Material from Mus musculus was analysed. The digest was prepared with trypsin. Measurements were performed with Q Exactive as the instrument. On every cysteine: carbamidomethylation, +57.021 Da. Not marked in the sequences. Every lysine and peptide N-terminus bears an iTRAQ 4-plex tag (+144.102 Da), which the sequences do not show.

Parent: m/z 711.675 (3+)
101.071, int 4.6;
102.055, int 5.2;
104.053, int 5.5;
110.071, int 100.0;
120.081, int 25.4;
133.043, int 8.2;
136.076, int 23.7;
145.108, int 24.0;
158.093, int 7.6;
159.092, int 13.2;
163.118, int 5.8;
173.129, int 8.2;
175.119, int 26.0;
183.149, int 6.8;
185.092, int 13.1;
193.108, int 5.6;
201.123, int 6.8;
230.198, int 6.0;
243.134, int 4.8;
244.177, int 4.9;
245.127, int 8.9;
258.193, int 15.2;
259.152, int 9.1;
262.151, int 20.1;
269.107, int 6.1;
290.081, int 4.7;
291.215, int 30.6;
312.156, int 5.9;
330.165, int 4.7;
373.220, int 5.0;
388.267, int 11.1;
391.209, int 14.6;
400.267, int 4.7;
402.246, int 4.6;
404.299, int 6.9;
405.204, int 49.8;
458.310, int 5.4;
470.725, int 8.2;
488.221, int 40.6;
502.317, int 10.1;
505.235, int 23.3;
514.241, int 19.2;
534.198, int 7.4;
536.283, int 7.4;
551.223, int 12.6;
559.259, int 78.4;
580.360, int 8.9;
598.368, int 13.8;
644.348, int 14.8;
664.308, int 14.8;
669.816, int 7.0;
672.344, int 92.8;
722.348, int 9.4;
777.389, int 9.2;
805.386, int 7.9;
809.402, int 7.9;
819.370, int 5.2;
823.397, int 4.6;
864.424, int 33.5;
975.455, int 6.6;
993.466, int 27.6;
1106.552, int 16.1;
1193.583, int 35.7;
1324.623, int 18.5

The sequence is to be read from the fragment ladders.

The neutral mass of the precursor (m/z 711.675, 3+) is 2132.003 Da.

y-ion ladder, read starting at the C-terminus, from H2O plus a proton (19.018):
y1 175.119: +156.101 = R
y2 262.151: +87.032 = S
y4 551.223: +289.072 = a gap, perhaps C(+57.02) + E
y5 664.308: +113.085 = L/I
y6 777.389: +113.081 = L/I
y7 864.424: +87.035 = S
y8 993.466: +129.042 = E
y9 1106.552: +113.086 = L/I
y10 1193.583: +87.031 = S
y11 1324.623: +131.040 = M
Last y ion to MH+: 808.39 = residues not identified by this step

Reading from the N-terminal end, the b series starts at a proton (1.007):
b1 259.152: +258.145 = N with the terminal +144.10
b3 488.221: +229.069 = a gap, perhaps D + N
b4 559.259: +71.038 = A
b5 672.344: +113.085 = L/I
b6 809.402: +137.058 = H

Combined: N{229.069}ALHMSLESLL{289.072}SR. These steps give only the mass of each gap. I and L are not distinguished.

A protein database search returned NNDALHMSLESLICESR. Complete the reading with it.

The gap of 229.069 is ND, calculated 229.070.
The gap of 289.072 is C(+57.02)E, calculated 289.073.
The whole peptide comes to 2132.011 Da, against 2132.003 measured.

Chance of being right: 99%
Labelled peaks: 175.119 y1, 262.151 y2, 551.223 y4, 664.308 y5, 777.389 y6, 864.424 y7, 993.466 y8, 1106.552 y9, 1193.583 y10, 1324.623 y11, 259.152 b1, 488.221 b3, 559.259 b4, 672.344 b5, 809.402 b6, 405.204 b6 2+, 470.725 b7 2+, 514.241 b8 2+, 158.093 y1-NH3, 245.127 y2-NH3, 534.198 y4-NH3, 975.455 y8-H2O, 505.235 b8-H2O 2+, 669.816 b11-H2O 2+, 644.348 a5, 173.129 internal SL-CO, 201.123 internal SL, 243.134 internal LE, 269.107 internal HM, 290.081 internal CE, 312.156 internal SLE-H2O, 330.165 internal SLE, 102.055 imm E, 104.053 imm M, 110.071 imm H, 133.043 imm C(cam), 145.108 intact tag